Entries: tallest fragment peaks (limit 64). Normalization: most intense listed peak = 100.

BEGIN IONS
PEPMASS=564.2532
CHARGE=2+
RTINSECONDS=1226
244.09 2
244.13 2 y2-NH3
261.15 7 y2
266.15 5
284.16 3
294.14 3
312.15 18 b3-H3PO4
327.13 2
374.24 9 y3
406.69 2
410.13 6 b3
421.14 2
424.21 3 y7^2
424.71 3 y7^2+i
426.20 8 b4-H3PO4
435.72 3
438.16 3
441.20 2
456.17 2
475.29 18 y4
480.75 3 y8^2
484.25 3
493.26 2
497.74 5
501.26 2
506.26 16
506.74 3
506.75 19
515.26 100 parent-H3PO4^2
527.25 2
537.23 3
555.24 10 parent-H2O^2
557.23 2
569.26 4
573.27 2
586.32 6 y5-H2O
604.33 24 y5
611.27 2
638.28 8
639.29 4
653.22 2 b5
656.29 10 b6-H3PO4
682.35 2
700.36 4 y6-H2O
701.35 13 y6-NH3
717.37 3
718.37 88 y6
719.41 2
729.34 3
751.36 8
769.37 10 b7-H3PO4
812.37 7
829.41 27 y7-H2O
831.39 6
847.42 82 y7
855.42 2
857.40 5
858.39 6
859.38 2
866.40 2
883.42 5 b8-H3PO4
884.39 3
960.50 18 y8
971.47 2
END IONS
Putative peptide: S[+79.9663]LENETLNK
Certainty: very strong
PTMs: phosphorylation on S1 | Formula: C43H75N12O21P | Monoisotopic mass: 1126.4907 Da | Backbone bonds with an ion: 7 of 8 | Source protein: Eukaryotic translation initiation factor 4B (EIF4B, P23588)

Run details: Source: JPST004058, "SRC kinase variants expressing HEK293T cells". The origin of the sample is Homo sapiens. Recorded for this sample: strain: HEK293T; material: cell lysate; extract: TiO2 phosphopeptide enrichment. The digesting enzyme was trypsin.